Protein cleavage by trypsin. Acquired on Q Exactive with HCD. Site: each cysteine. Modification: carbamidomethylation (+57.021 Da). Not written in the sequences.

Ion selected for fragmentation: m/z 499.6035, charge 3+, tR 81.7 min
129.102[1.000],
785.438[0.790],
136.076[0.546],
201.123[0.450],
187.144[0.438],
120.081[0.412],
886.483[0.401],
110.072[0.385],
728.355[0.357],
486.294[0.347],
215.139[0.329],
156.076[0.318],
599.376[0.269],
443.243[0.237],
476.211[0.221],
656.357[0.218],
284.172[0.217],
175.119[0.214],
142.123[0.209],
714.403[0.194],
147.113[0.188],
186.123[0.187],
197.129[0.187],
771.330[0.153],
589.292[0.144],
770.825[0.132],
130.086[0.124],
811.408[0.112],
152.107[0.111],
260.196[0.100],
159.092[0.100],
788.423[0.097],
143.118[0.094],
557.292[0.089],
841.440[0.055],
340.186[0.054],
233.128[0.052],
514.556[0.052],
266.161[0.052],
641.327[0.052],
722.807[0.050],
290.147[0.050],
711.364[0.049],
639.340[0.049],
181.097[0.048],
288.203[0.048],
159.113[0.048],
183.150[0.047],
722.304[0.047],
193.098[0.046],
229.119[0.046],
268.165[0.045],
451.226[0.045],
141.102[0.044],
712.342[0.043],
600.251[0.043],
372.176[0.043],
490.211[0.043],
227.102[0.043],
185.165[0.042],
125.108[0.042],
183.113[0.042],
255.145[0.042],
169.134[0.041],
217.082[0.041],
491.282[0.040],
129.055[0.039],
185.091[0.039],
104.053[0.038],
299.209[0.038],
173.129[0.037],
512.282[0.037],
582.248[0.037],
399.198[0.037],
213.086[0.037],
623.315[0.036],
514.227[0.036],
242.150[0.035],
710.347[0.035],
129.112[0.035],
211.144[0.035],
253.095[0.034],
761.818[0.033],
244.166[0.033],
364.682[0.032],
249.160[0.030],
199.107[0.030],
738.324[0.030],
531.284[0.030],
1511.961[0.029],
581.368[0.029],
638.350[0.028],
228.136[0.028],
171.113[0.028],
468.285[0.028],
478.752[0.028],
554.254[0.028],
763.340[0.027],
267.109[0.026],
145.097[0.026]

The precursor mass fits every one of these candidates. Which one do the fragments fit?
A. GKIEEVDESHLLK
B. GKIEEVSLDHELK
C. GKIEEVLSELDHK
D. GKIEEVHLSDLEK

C, namely GKIEEVLSELDHK. In terms of matched b and y ions, the counts are 8 for A, 8 for B, 12 for C and 6 for D.

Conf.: almost certain
Ions assigned: 110.072: imm H; 129.102: y1-H2O; 130.086: y1-NH3; 141.102: b3-H2O 2+; 147.113: y1; 186.123: b2; 266.161: y2-H2O; 284.172: y2; 299.209: b3; 364.682: y6 2+; 399.198: y3; 512.282: y4; 557.292: b5; 623.315: y5-H2O; 638.350: b6-H2O; 639.340: b6-NH3; 641.327: y5; 656.357: b6; 710.347: y6-H2O; 728.355: y6; 841.440: y7
Probably mixed in: LTADLPELK, 2+, precursor 500.29. Ions: 215.139: b2; 260.196: y2; 486.294: y4; 599.376: y5; 714.403: y6; 785.438: y7; 886.483: y8